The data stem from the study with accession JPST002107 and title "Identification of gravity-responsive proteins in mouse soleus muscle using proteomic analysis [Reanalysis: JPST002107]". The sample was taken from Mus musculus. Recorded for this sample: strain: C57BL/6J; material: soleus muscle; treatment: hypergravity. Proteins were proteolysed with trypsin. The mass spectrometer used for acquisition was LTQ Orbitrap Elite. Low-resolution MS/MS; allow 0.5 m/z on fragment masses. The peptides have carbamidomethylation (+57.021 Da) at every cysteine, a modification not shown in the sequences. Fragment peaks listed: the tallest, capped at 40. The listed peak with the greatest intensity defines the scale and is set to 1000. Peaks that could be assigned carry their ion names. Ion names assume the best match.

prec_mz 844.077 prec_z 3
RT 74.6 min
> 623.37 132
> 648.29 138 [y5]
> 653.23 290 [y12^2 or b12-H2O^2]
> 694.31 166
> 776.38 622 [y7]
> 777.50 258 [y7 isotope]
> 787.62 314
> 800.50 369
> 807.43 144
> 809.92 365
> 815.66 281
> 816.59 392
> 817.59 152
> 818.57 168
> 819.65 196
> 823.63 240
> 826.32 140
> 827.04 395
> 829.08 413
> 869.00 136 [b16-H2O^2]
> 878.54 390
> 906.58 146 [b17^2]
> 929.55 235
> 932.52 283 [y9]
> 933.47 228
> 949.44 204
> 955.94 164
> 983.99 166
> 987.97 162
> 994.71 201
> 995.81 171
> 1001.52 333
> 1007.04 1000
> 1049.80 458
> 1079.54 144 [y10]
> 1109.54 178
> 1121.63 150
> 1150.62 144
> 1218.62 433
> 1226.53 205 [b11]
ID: TNHLVTVEGGW[Dioxidation]PQFGVGAEICAR
Assignment confidence: 35%
Precursor neutral mass: 2529.209 Da